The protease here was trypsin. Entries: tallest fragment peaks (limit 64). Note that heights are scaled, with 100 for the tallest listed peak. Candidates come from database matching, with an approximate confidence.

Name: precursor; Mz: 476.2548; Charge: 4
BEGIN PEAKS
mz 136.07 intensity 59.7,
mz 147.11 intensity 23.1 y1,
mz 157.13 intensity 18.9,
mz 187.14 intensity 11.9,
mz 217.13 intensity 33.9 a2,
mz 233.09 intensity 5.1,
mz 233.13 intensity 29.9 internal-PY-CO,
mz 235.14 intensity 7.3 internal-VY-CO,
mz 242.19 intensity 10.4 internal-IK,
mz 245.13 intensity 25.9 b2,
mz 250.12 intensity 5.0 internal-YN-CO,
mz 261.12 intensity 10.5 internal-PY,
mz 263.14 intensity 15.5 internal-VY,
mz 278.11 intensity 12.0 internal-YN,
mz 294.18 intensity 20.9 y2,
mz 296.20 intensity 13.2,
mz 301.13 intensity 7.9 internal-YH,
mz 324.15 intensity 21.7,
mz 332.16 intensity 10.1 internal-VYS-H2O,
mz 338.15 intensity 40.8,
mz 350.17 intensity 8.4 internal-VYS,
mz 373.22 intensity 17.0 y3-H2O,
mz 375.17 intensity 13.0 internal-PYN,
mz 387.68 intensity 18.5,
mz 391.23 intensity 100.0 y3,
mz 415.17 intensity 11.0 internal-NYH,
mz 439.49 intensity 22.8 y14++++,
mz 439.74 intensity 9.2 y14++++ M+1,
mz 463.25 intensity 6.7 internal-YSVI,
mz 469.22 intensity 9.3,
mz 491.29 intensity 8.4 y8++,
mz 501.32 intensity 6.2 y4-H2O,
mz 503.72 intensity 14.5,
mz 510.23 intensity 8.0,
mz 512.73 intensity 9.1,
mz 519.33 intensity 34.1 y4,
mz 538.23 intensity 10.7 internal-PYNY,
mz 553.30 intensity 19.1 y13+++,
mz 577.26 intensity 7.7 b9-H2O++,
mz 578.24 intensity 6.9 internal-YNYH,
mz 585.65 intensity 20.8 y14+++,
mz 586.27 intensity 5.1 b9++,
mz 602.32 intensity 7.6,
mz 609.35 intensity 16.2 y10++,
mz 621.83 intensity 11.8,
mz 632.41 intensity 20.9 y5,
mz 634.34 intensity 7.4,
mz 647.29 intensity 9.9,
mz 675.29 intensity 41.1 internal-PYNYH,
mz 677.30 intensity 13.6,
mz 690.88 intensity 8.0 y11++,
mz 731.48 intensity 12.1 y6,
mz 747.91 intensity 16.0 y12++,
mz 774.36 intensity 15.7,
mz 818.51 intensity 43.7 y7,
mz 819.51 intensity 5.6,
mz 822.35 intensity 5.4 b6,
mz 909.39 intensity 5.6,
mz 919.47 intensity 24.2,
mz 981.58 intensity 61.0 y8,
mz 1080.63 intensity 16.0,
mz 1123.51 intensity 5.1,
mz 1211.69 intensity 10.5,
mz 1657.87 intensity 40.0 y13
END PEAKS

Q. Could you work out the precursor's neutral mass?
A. 1900.990 Da, calculated as (m/z − 1.00728) × 4.

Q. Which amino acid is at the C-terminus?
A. K, that is, lysine.

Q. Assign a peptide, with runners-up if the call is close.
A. FPYNYHVYSVIKPFK
Confidence: 99%